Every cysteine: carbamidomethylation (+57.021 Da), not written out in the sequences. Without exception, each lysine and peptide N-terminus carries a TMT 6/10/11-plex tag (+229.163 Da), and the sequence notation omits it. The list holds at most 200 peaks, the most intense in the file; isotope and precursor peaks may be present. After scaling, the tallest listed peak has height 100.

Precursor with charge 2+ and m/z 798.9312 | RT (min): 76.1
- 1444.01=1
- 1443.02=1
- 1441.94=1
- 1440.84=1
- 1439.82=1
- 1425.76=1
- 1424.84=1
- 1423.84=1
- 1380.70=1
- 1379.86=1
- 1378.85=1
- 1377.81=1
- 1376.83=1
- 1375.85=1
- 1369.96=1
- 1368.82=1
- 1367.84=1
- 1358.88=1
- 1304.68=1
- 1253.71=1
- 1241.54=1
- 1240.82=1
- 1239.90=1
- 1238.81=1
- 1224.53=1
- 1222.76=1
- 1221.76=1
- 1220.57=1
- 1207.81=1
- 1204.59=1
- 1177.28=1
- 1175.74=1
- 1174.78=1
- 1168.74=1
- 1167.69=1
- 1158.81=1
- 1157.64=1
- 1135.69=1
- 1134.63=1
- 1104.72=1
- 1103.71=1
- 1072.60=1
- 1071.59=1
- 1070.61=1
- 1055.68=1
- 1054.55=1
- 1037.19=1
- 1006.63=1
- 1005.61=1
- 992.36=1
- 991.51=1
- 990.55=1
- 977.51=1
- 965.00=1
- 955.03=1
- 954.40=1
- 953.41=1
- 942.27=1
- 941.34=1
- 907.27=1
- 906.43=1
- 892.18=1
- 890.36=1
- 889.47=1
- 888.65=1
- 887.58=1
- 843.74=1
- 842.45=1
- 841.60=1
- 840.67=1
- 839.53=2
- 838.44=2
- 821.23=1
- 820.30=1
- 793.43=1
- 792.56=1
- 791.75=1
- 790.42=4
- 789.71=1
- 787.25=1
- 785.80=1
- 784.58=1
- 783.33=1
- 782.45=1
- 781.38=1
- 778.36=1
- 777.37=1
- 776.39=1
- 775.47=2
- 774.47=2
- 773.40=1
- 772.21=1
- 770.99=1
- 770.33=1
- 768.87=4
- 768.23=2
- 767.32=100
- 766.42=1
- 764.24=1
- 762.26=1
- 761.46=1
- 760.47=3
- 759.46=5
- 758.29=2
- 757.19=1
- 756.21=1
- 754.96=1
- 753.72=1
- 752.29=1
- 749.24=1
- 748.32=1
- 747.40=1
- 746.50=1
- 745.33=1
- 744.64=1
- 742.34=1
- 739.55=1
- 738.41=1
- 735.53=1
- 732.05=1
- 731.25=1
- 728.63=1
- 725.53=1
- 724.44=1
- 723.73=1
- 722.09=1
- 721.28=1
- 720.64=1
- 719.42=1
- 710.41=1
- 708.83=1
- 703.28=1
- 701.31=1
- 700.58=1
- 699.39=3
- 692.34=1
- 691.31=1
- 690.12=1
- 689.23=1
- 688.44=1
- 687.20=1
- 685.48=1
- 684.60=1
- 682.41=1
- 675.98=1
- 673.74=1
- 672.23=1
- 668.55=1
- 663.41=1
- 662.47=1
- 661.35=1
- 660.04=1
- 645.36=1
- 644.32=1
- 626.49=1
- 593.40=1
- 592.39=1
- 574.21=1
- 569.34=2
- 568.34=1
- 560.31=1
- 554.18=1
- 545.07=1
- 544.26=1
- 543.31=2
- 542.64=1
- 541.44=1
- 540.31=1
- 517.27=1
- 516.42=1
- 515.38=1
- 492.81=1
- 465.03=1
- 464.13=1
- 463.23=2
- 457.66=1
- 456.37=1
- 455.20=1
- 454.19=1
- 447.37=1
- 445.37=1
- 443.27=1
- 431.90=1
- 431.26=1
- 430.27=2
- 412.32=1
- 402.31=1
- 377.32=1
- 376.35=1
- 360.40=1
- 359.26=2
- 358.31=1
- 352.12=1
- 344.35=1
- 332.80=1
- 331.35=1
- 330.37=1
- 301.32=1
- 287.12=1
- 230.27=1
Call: EAITDM[+15.9949]VESK, 90%
Modifications: oxidation on M6
Elemental formula: C62[13C]8H119N13[15N]2O24S
Matched intensity: 8%
Cleavages seen: 3 of 9
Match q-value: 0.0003
Observed mass: 1595.848 Da
Matched peaks:
mz,ion
463.23,y2
464.13,y2 iso1
543.31,b3
544.26,b3 iso1
759.46,b5
760.47,b5 iso1

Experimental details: Taxon: Paratrimastix pyriformis. Sample details: material: cells; tmt channels: differential centrifugation subcellular fractions (LOPIT). Cleaved with trypsin. Note that the data were acquired on Orbitrap Fusion with CID fragmentation. Fragment m/z values are accurate only to about 0.5.